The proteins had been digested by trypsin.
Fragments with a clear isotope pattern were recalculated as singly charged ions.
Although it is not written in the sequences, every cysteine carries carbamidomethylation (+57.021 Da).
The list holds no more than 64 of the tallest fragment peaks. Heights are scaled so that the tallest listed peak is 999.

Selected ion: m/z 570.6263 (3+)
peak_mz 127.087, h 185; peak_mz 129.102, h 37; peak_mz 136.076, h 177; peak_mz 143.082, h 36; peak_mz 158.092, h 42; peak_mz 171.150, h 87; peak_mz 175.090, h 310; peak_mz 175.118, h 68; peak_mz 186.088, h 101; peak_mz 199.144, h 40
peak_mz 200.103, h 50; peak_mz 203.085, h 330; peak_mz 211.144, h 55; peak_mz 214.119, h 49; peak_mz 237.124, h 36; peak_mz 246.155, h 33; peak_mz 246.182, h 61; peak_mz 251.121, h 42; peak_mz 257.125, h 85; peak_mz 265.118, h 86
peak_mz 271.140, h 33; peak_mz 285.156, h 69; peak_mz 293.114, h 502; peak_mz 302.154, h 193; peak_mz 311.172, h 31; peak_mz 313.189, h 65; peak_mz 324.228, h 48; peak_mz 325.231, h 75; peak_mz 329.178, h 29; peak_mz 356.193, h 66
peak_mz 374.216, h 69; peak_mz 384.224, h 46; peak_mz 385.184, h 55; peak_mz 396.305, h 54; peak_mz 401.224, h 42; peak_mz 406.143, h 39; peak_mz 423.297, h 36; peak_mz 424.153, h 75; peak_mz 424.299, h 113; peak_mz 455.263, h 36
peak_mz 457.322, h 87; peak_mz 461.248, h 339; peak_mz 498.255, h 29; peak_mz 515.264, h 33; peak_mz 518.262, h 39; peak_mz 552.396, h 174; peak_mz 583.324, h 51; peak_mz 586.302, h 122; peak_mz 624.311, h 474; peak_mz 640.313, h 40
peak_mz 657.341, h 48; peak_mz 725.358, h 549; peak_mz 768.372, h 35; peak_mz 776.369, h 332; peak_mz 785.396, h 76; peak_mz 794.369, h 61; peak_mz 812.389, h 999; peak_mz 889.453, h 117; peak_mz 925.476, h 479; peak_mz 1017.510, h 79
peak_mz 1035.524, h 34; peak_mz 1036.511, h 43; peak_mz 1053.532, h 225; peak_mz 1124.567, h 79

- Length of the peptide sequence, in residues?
  It has 16 residues.

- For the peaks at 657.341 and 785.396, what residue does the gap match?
  For a gap of 128.055, the match is glutamine (Q), with residue mass 128.059.

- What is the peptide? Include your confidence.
  AMVVNAAQLSTYSQAR
Match probability: 99%

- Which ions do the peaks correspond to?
  175.12,y1
246.16,y2
374.22,y3
461.25,y4
624.31,y5
725.36,y6
812.39,y7
925.48,y8
1053.53,y9
1124.57,y10
203.09,b2
302.15,b3
401.22,b4
515.26,b5
586.30,b6
657.34,b7
785.40,b8
158.09,y1-NH3
794.37,y7-H2O
1035.52,y9-H2O
1036.51,y9-NH3
518.26,y9-H2O++
640.31,b7-NH3
768.37,b8-NH3
175.09,a2
143.08,internal AA
171.15,internal VV-CO
186.09,internal NA
199.14,internal VV
200.10,internal AQ
214.12,internal VN
237.12,internal TY-CO
257.13,internal NAA
265.12,internal TY
271.14,internal AAQ
285.16,internal VNA
313.19,internal VVN
356.19,internal VNAA
384.22,internal VVNA
385.18,internal NAAQ
136.08,immonium Y

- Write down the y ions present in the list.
  y1, y2, y3, y4, y5, y6, y7, y8, y9 and y10.

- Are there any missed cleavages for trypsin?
  There are none.

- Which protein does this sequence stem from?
  Mitochondrial 2-oxoglutarate/malate carrier protein (LOC118271793, A0A9R0ETY8, Spodoptera frugiperda), residues 183 to 198; number of other genes with the same peptide: 2.

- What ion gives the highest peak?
  The signal at m/z 812.389 is annotated y7: the last 7 residues (STYSQAR), charge 1+.